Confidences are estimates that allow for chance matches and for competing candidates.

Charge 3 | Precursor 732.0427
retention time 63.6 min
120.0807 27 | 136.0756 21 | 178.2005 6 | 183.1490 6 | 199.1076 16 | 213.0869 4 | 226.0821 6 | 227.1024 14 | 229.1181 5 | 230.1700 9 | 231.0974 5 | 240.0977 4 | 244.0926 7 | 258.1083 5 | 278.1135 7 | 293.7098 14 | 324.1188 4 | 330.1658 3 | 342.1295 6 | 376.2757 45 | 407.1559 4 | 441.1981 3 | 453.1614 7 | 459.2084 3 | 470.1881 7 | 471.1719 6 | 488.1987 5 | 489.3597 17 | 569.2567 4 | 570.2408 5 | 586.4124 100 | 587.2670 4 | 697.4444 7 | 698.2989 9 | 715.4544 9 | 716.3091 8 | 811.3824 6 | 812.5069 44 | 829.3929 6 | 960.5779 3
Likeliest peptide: QETEVELYNEFPEPIK[TMT6plex] [near certain]
PTMs: a TMT 6/10/11-plex tag on K16; Elemental formula: C97[13C]4H153N20[15N]O33; Monoisotopic mass: 2193.1044 Da; Precursor mass error: +0.8 ppm; Matched intensity: 94%; Cleavages seen: 10 of 15; Source protein: Ras-related protein Rab-7a (Rab7a, P51150); Protein positions: 176-191; Organism: Mus musculus; Observed mass: 2193.106 Da
Fragment annotation:
586.4124	y3
376.2757	y1
812.5069	y5
120.0807	imm. F
136.0756	imm. Y
489.3597	y2
199.1076	PE-CO internal
227.1024	PE internal
293.7098	y3++
715.4544	y4
698.2989	b6-H2O
230.1700	intact tag
716.3091	b6
697.4444	y4-H2O
244.0926	NE internal
278.1135	YN internal
470.1881	b4-H2O
226.0821	NE-H2O internal
811.3824	b7-H2O
471.1719	b4-NH3
342.1295	b3-NH3
829.3929	b7
231.0974	ET internal
570.2408	b5-NH3
258.1083	b2
488.1987	b4
229.1181	EV internal
407.1559	YNE internal
569.2567	b5-H2O
213.0869	ET-H2O internal
240.0977	b2-H2O
587.2670	b5
459.2084	ETEV internal
330.1658	TEV internal

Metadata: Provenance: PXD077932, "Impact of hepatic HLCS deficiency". Origin (species): Mus musculus. Sample details: run type: fraction series; material: liver; genotype: Hlcs floxed; time: 24 h fasted; tmt mix: eGFP-injected control and iCre-injected Hlcs liver knockout; fraction: 10. Cleaved with trypsin. Spectra were recorded on Orbitrap Fusion Lumos using HCD fragmentation.